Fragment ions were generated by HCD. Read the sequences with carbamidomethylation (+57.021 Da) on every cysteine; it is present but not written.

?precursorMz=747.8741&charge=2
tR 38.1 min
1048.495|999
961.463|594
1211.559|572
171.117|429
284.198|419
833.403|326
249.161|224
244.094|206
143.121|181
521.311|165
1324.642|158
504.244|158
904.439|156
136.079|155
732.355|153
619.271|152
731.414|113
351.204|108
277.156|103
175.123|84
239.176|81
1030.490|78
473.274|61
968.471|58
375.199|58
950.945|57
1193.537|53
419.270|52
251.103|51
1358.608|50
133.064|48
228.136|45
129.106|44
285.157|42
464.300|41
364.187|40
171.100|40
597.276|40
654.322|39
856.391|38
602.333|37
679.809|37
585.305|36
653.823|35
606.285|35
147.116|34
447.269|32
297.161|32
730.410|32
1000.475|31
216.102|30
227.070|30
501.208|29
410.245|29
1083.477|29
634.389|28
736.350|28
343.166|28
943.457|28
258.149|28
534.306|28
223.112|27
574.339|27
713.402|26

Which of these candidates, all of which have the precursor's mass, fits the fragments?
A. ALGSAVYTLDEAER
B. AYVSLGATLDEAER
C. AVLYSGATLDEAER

Answer: C (AVLYSGATLDEAER).

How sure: high
Peak annotations:
249.161: internal-LY-CO
251.103: internal-YS
277.156: internal-LY
284.198: b3
364.187: internal-LYS
375.199: y3
504.244: y4
597.276: y11-H2O++
606.285: y11++
619.271: y5
653.823: y12-H2O++
654.322: y12-H2O++ 13C
732.355: y6
833.403: y7
904.439: y8
943.457: y9-H2O
961.463: y9
1030.490: y10-H2O
1048.495: y10
1211.559: y11
1324.642: y12